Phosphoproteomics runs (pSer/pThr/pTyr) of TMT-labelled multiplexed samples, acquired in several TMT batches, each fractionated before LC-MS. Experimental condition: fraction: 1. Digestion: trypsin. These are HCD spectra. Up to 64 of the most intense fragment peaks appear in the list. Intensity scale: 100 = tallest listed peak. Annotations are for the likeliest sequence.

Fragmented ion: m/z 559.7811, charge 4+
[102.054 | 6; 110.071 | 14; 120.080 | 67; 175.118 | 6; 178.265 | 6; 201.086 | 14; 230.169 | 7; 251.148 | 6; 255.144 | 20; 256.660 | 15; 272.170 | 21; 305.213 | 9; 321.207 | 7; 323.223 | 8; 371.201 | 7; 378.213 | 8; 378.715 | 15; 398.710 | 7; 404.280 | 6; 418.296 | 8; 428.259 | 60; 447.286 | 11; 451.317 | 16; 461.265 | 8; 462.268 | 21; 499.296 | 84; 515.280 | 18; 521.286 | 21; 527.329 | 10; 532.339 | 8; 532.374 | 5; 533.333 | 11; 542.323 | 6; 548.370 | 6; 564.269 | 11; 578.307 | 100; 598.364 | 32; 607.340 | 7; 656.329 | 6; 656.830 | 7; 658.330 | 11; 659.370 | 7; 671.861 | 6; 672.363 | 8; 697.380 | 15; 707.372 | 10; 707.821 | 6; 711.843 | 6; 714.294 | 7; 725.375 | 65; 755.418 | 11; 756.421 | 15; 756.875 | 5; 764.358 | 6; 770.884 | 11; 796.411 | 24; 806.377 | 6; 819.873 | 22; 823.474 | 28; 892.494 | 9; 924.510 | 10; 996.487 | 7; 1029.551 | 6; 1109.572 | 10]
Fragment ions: 102.054 (E immonium), 110.071 (H immonium), 120.080 (F immonium), 175.118 (y1), 201.086 (internal-AE), 251.148 (internal-IH), 255.144 (y2-NH3), 272.170 (y2), 305.213 (whole tag), 428.259 (y4), 499.296 (y5), 515.280 (y10-H3PO4(2+)), 521.286 (b2), 564.269 (y10(2+)), 578.307 (b3), 598.364 (y6), 607.340 (y12-H3PO4(2+)), 656.329 (y12(2+)), 656.830 (y12(2+)+i), 658.330 (b10-H3PO4(2+)), 671.861 (y13-H3PO4(2+)), 672.363 (y13-H3PO4(2+)+i), 697.380 (a4), 711.843 (y13-H2O(2+)), 725.375 (b4), 770.884 (b12-H3PO4(2+)), 796.411 (b5), 819.873 (b12(2+)), 823.474 (y8), 892.494 (y9-H3PO4), 996.487 (b7), 1029.551 (y10-H3PO4), 1109.572 (b8)
Shortlist:
1. [TMTpro]-TDGFAEAIHS[Phospho]PQVAGVPR (0.99)
Modifications: a TMTpro tag on the N-terminus and phosphorylation on S10; Elemental formula: C89[13C]7H152N25[15N]2O32P; Calculated mass: 2235.1010 Da; Error: -2.5 ppm; Bonds covered: 13 of 17; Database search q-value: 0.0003